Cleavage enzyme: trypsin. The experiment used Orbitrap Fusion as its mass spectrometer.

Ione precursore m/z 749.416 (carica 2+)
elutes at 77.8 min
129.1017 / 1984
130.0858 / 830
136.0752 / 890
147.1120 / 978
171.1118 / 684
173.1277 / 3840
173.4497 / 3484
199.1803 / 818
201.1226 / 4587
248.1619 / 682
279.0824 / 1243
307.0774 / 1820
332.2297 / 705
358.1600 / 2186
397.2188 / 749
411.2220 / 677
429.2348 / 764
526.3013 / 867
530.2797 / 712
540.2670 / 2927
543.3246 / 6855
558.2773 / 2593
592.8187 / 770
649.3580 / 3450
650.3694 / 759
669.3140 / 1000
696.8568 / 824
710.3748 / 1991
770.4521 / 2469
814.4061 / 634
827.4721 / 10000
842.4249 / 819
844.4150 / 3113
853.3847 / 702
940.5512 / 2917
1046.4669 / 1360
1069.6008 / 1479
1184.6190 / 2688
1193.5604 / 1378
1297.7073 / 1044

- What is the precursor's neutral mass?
  1496.817 Da, obtained as 2 × (m/z − 1.00728).

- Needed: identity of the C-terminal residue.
  Lysine (K)

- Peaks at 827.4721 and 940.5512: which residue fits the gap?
  The step is 113.0791; leucine or isoleucine (L/I) has residue mass 113.0841 and matches it.

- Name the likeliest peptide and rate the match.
  TVIDEIGGGIPNGKK
Confidence: secure, 99%

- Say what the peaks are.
  129.1017 y1-18
130.0858 y1-17
147.1120 y1
171.1118 internal IG
173.1277 a2
201.1226 b2
332.2297 y3
358.1600 internal IDE
397.2188 internal PNGK
411.2220 b4-18
429.2348 b4
526.3013 y5-17
530.2797 a5
540.2670 b5-18
543.3246 y5
558.2773 b5
592.8187 y12^2+
649.3580 y13^2+
710.3748 b7-18
770.4521 y8
827.4721 y9
842.4249 b9
940.5512 y10
1069.6008 y11
1184.6190 y12
1297.7073 y13

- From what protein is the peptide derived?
  NADP-reducing hydrogenase subunit HndC (ABID13_003479, A0ABV2G0L9, Enterocloster citroniae), residues 375 to 389 (other genes whose proteins hold it: 2).

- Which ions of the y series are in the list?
  y1, y3, y5, y8, y9, y10, y11, y12 and y13.